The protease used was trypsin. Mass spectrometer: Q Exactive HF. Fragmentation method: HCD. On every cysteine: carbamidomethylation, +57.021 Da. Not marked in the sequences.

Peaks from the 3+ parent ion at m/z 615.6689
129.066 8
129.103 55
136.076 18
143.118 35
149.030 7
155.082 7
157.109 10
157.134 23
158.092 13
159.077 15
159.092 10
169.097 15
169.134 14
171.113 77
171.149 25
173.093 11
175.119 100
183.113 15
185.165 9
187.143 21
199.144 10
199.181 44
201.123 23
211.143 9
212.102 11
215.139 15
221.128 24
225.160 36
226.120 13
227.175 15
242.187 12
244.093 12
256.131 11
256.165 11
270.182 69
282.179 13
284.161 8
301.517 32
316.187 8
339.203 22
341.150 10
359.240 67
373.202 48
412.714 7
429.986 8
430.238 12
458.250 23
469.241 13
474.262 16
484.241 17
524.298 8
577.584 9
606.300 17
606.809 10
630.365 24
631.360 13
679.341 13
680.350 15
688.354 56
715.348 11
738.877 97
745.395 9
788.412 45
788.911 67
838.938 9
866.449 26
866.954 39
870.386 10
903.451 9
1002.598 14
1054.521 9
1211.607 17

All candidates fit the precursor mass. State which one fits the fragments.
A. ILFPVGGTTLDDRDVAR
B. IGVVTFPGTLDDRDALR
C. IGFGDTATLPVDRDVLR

Option B. Tally of matched b and y ions: 3 for A, 11 for B and 3 for C.

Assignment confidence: 99%
Fragment assignments:
a2	143.118
PG internal	155.082
y1-18	157.109
y1-17	158.092
GT internal	159.077
b2	171.113
VV-28 internal	171.149
y1	175.119
VT-18 internal	183.113
TL-28 internal	187.143
VV internal	199.144
VT internal	201.123
TL internal	215.139
a3	242.187
PGT internal	256.131
GVV internal	256.165
b3	270.182
y3	359.240
y6^2	373.202
PGTLD internal	484.241
y11-17^2	606.300
y5	630.365
y12^2	688.354
y13^2	738.877
y6	745.395
y14^2	788.412
y14^2+i	788.911
y16^2	866.449
y16^2+i	866.954
y11-17	1211.607